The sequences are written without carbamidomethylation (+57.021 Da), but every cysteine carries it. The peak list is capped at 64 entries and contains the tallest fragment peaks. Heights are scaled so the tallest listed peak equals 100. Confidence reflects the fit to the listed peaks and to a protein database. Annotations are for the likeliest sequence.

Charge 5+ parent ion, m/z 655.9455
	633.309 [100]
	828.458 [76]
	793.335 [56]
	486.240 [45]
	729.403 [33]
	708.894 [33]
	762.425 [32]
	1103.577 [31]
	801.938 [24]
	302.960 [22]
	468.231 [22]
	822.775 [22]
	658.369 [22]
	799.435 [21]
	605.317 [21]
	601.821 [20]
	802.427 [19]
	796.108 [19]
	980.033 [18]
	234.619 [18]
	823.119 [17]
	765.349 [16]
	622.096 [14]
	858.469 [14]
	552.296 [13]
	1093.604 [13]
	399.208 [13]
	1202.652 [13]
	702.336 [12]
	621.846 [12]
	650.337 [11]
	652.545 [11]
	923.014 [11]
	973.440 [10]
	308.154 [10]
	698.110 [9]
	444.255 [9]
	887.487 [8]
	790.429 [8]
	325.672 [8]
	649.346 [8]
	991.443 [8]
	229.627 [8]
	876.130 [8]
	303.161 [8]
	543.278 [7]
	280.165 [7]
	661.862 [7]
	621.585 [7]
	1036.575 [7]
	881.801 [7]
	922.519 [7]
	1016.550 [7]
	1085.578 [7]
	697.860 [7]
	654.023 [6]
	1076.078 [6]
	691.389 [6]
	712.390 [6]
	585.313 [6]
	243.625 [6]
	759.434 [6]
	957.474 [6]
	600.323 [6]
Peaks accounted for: 759.434 y(7)+; 444.255 y(8)++; 1016.550 y(9)+; 1103.577 y(10)+; 552.296 y(10)++; 1202.652 y(11)+; 601.821 y(11)++; 658.369 y(12)++; 708.894 y(13)++; 801.938 y(14)++; 858.469 y(15)++; 922.519 y(16)++; 980.033 y(17)++; 1036.575 y(18)++; 691.389 y(18)+++; 1093.604 y(19)++; 729.403 y(19)+++; 762.425 y(20)+++; 796.108 y(21)+++; 828.458 y(22)+++; 881.801 y(23)+++; 399.208 b(3)+; 486.240 b(4)+; 243.625 b(4)++; 633.309 b(5)+; 793.335 b(6)+; 991.443 b(8)+; 1085.578 y(10)-H2O+; 543.278 y(10)-H2O++; 468.231 b(4)-H2O+; 234.619 b(4)-H2O++; 308.154 b(5)-H2O++; 973.440 b(8)-H2O+; 605.317 a(5)+; 765.349 a(6)+; 652.545 precursor-NH3^5; 923.014 y(16)++ isotope
Best candidate: RNQSFCPTVNLDKLWTLVSEQTRVNAAK
ID confidence: very high, 99%
Formula: C142H231N43O44S | Monoisotopic mass: 3274.6881 Da | Error: +0.9 ppm | Backbone bonds with an ion: 19 of 27 | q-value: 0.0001 | Source protein: Large ribosomal subunit protein uL15 (RPL27A, P46776) | Observed mass: 3274.691 Da | Residues whose order the peaks leave open: R1-Q3, T22-K28

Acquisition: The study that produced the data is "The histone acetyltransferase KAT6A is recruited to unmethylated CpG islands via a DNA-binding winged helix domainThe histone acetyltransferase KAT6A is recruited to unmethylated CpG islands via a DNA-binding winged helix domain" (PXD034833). Derived from Homo sapiens. Experimental condition: strain: HEK293; material: cells; extract: FLAG immunoprecipitation. Protease for the digest: trypsin. MS2 spectra: HCD, acquired on Q Exactive HF.